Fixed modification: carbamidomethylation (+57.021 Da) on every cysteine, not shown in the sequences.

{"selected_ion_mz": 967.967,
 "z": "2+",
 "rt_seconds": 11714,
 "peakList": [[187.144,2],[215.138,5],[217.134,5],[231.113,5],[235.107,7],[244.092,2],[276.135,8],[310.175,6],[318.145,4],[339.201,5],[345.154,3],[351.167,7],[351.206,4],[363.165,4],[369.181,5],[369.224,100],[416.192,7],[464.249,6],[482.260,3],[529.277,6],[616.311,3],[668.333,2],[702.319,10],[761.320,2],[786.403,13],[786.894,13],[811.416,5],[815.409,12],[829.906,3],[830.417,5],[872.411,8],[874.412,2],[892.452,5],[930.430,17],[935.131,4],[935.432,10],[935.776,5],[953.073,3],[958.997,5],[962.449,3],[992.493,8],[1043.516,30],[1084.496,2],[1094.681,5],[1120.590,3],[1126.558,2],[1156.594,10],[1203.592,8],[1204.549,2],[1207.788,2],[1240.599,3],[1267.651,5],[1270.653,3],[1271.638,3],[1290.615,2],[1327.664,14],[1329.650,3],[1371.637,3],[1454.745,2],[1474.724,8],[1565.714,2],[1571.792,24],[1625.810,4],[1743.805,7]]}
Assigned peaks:
  369.224 y3
  1043.516 y9
  1571.792 y14
  930.430 y8
  1327.664 y12
  786.403 y14^2
  815.409 y7
  1156.594 y10
  702.319 y6
  276.135 b3
  1474.724 y13
  416.192 int(PFGN)
  235.107 int(FS)
  529.277 int(PFGNI)
  363.165 b4
  1270.653 y11
  829.906 y15^2
  345.154 b4-H2O
  1565.714 b15
  761.320 b8-NH3
  874.412 b9-NH3
Sequence: GAFSPFGNIIDLSMDPPR at M+1
ID confidence: probable
Matched intensity: 59%
Bond coverage: 11 of 17
Species: Homo sapiens
Precursor neutral mass: 1933.919 Da (M+1 peak)
Stretches of unproven order: G1-F3, S13-D15, P16-R18

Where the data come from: The biological source of the sample is Homo sapiens. Sample conditions: material: cell lysate tryptic digest; method: 1D RP UHPLC-MS/MS, 240 min gradient. The enzyme used for digestion was trypsin. Fragmentation | HCD.